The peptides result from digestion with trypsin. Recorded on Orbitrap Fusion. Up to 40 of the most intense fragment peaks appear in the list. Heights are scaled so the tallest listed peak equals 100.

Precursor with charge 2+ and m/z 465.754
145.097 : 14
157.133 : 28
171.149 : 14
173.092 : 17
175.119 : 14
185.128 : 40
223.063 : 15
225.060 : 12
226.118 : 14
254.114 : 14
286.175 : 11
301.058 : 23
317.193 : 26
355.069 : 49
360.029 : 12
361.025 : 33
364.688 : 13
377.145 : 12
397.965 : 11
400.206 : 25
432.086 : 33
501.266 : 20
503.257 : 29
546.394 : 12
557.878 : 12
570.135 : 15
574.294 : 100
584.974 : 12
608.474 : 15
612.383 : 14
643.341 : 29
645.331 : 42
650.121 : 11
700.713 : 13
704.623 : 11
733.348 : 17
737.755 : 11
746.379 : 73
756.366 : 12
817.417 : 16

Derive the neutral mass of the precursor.
929.493 Da, the result of (m/z minus 1.00728) times 2.

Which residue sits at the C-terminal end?
Arginine (R).

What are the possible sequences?
LATAAADAAR
ID confidence: firm, 99%

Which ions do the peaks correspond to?
145.097 (int. AT-CO), 157.133 (a2), 173.092 (int. AT), 175.119 (y1), 185.128 (b2), 286.175 (b3), 317.193 (y3), 364.688 (y8-H2O^2), 400.206 (y9-H2O^2), 503.257 (y5), 574.294 (y6), 645.331 (y7), 746.379 (y8), 817.417 (y9)

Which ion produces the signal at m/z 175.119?
The ion observed at m/z 175.119 is y1. It represents the last residue (R), charge 1+.